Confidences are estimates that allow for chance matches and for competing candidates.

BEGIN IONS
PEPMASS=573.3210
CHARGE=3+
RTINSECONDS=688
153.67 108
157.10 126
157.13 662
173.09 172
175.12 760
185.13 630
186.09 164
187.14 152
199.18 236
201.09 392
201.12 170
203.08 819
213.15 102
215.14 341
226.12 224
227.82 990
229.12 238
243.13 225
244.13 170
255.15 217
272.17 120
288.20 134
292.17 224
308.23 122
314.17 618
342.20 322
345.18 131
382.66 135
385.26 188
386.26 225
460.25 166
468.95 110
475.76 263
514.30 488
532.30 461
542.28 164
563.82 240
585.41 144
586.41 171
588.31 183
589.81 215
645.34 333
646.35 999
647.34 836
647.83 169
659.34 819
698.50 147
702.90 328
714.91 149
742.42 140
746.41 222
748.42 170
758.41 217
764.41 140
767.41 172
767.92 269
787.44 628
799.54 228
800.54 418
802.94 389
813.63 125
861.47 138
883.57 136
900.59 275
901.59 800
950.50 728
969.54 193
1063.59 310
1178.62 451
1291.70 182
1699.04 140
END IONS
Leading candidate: IAELLDIYKAQGIDR (likely); or IAELLDLYKAQGIDR (unlikely)
Leucine and isoleucine cannot be told apart here.
Neutral mass: 1716.941 Da
Assigned peaks, assuming the first:
157.13,a2
173.09,int. AE-CO
175.12,y1
185.13,b2
186.09,int. QG
201.09,int. AE
201.12,int. LD-CO
215.14,int. EL-CO
229.12,int. LD
243.13,int. EL
292.17,int. YK
314.17,b3
342.20,int. LLD
460.25,y4
475.76,y8^2
532.30,y9^2
588.31,y5
589.81,y10^2
659.34,y6
702.90,y12^2
714.91,b13^2
758.41,y13-H2O^2
767.41,y13^2
767.92,y13^2+i
787.44,y7
802.94,y14^2
950.50,y8
1063.59,y9
1178.62,y10
1291.70,y11

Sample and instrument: Proteolytic enzyme: trypsin. Instrument used: Orbitrap Exploris 240.